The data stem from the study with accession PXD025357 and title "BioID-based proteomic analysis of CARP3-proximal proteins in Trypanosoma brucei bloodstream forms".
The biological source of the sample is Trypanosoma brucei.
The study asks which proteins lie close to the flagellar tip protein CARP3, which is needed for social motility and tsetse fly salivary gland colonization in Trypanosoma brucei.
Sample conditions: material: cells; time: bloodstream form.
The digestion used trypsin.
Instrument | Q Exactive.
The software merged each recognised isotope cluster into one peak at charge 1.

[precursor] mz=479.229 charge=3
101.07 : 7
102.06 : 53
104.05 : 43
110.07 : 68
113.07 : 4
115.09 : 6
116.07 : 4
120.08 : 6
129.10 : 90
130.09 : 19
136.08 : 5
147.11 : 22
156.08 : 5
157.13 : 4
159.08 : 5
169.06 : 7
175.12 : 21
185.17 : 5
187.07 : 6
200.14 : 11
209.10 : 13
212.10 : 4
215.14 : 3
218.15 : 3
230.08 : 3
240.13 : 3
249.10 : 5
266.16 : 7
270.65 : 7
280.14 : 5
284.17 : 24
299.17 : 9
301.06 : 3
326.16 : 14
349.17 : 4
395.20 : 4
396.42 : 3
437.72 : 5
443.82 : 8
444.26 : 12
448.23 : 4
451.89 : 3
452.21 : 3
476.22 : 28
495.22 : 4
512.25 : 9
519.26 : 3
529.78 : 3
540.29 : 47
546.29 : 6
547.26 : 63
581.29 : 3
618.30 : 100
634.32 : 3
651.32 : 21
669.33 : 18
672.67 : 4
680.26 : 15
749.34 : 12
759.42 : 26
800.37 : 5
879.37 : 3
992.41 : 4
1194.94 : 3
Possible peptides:
* EGVAHAAMEGAQHK: fairly confident, 90%
Modified residues: none
Chemical formula: C59H94N20O20S
Monoisotopic mass: 1434.6674 Da
Backbone bonds with an ion: 6 of 13
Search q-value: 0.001
Species: Trypanosoma brucei
Observed mass: 1434.665 Da
Stretches of unproven order: E1-G2, V3-A7, G10-Q12
Explained peaks: 101.07 [imm Q]; 102.06 [a1]; 104.05 [imm M]; 110.07 [imm H]; 129.10 [y1-H2O]; 130.09 [y1-NH3]; 147.11 [y1]; 159.08 [a2]; 169.06 [b2-H2O]; 187.07 [b2]; 209.10 [int. AH]; 266.16 [y2-H2O]; 270.65 [y5^2]; 280.14 [int. AHA]; 284.17 [y2]; 326.16 [y6-H2O^2]; 395.20 [y3-NH3]; 476.22 [b5-H2O]; 540.29 [y5]; 547.26 [b6-H2O]; 618.30 [b7-H2O]; 651.32 [y6-H2O]; 669.33 [y6]; 749.34 [b8-H2O]; 800.37 [y7]